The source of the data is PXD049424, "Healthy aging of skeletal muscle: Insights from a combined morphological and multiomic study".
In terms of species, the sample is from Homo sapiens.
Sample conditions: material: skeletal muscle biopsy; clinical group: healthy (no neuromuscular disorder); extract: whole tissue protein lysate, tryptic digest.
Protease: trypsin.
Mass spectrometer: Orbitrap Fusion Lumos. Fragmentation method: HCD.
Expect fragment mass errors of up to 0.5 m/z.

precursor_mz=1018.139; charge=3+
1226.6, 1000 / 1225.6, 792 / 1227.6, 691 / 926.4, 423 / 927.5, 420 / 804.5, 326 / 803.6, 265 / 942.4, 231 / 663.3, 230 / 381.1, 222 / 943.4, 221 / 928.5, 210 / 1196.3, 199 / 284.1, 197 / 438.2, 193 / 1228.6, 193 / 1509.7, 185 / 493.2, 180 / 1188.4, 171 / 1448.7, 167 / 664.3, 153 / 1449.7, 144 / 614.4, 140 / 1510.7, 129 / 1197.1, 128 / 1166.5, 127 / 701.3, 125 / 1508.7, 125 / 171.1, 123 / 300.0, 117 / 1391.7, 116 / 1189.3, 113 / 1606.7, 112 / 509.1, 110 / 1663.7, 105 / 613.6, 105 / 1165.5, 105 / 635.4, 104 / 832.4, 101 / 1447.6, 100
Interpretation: GLPGPP(ox)GAP(ox)GPQGFQGPPGEP(ox)GEPGASGPMGPR
Confidence: unlikely
Close rivals: GLP(ox)GPP(ox)GAPGPQGFQGPPGEP(ox)GEPGASGPMGPR - unlikely; GLPGP(ox)PGAP(ox)GPQGFQGPPGEP(ox)GEPGASGPMGPR - unlikely
The doubt is over which residue is modified.
Peaks accounted for, assuming the first:
ion	m/z
y13	1225.6
y10	926.4
y17(2+)	803.6
b8	663.3
y6	614.4
y7	701.3
y16	1508.7
b2	171.1
y13(2+)	613.6
a8	635.4
b16	1447.6